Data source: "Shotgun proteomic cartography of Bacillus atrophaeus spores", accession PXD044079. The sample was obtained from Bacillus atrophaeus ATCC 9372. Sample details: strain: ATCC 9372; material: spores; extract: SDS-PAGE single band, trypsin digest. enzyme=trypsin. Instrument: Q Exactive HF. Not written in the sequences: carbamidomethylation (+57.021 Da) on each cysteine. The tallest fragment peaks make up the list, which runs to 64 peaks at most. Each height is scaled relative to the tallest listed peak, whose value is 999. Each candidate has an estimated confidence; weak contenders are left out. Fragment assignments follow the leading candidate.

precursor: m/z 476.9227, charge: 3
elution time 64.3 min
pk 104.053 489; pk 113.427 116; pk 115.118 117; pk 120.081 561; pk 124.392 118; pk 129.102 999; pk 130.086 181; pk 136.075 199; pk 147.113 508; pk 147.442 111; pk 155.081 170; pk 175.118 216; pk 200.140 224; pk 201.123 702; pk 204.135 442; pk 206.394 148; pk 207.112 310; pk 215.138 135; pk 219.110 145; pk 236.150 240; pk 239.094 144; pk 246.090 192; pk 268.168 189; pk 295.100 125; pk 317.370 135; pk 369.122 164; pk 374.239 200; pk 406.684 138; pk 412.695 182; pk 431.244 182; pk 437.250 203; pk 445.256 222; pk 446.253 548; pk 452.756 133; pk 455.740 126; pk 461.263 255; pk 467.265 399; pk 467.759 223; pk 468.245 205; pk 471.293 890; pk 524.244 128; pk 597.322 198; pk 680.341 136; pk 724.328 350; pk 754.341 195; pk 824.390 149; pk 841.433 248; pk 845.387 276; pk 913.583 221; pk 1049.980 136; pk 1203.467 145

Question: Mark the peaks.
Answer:
147.113	y1 +K
204.135	y2 +G
374.239	y4 +GI
471.293	y5 +P
236.150	y5(2+)
246.090	b2 +MN
845.387	b7
129.102	y1-H2O
130.086	y1-NH3
104.053	imm M

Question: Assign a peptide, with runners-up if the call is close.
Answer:
1. MNIKENDLPGIGK | 0.99

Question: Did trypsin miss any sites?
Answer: 1 skipped, after K4.

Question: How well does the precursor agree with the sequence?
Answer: Theoretical m/z 476.9220; mass error +1.4 ppm.

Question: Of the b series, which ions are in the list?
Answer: b2 and b7.